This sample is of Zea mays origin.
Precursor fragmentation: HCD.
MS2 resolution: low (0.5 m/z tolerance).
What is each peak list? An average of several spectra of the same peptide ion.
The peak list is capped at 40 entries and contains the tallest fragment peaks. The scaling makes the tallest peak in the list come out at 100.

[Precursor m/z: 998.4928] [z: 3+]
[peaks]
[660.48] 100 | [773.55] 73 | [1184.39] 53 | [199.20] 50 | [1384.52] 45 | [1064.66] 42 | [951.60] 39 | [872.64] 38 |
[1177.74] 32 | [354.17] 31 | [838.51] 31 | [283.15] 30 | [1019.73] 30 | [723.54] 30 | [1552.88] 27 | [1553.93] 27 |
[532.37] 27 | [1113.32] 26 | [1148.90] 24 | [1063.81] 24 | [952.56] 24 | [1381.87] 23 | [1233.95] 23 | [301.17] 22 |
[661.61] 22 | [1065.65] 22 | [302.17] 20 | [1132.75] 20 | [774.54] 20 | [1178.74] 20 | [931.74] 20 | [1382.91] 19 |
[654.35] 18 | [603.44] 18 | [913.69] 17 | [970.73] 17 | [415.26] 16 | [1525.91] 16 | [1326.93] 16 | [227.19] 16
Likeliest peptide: LIDGEVAAVADGGHYDYDLFVIGAGSGGVR
P(correct): 0.99
Other contenders: none
Calculated monoisotopic mass: 2992.4567 Da; Share of listed intensity explained: 59%; Bond coverage: 17 of 29; Order not fixed by the main ion series: G4-E5, A10-D11, H14-Y15, D16-D18, G25-R30
Ions assigned: 199.20 is a2; 227.19 is b2; 532.37 is y6; 603.44 is y7; 660.48 is y8; 661.61 is y8 13C; 773.55 is y9; 774.54 is y9 13C; 872.64 is y10; 913.69 is y17 2+; 931.74 is b18 2+; 970.73 is y19 2+; 1019.73 is y11; 1063.81 is y21 2+; 1113.32 is y22 2+; 1132.75 is y12; 1148.90 is y23 2+; 1184.39 is y24 2+; 1233.95 is y25 2+; 1326.93 is y27 2+; 1384.52 is y28 2+; 1525.91 is y15